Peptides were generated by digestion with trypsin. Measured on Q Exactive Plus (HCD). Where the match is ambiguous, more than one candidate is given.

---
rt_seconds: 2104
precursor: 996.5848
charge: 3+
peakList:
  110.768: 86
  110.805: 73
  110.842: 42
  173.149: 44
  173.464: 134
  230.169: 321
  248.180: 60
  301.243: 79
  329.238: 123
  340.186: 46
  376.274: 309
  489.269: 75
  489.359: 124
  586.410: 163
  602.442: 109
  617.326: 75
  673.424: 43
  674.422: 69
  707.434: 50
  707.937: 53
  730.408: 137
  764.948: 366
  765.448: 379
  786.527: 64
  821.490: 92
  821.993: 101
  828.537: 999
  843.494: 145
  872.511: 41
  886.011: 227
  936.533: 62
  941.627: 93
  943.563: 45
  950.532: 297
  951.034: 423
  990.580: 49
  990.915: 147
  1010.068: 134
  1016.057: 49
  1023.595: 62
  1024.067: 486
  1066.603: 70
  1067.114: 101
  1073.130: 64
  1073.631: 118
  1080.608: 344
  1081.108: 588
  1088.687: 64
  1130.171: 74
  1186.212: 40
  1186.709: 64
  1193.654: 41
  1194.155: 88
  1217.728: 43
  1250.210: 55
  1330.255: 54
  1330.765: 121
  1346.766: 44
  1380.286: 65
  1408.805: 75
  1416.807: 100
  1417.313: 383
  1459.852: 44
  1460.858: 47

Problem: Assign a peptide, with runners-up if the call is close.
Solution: [TMT6plex]-VC[Carbamidomethyl]QLIVNK[TMT6plex]DIEEFIPELIK[TMT6plex] [99%]

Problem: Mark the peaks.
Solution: {"230.17": "tag ion", "301.24": "a1", "329.24": "b1", "340.19": "internal-IPE", "376.27": "y1", "489.27": "b2", "489.36": "y2", "602.44": "y3", "617.33": "b3", "707.43": "b8^2+", "707.94": "b8^2+ iso1", "730.41": "b4", "764.95": "b9^2+", "765.45": "b9^2+ iso1", "821.49": "b10^2+", "821.99": "b10^2+ iso1", "828.54": "y5", "843.49": "b5", "886.01": "b11^2+", "941.63": "y6", "950.53": "b12^2+", "951.03": "b12^2+ iso1", "990.58": "p-H2O^3+", "990.92": "p-NH3^3+", "1023.60": "y13^2+", "1024.07": "b13^2+", "1073.13": "y14^2+", "1073.63": "y14^2+ iso1", "1080.61": "b14^2+", "1081.11": "b14^2+ iso1", "1088.69": "y7", "1186.21": "y16^2+", "1186.71": "y16^2+ iso1", "1193.65": "b16^2+", "1194.16": "b16^2+ iso1", "1217.73": "y8", "1330.26": "y18^2+", "1330.77": "y18^2+ iso1", "1346.77": "y9", "1459.85": "y10", "1460.86": "y10 iso1"}

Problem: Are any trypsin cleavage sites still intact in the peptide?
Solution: Cleavage did not occur after K8; the total is 1.

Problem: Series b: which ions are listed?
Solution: b1, b2, b3, b4, b5, b8, b9, b10, b11, b12, b13, b14 and b16.

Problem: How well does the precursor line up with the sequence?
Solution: Theoretical m/z 996.5868; mass error -2.0 ppm.

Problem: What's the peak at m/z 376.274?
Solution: The signal at m/z 376.274 is annotated y1: the last residue (K), charge 1+.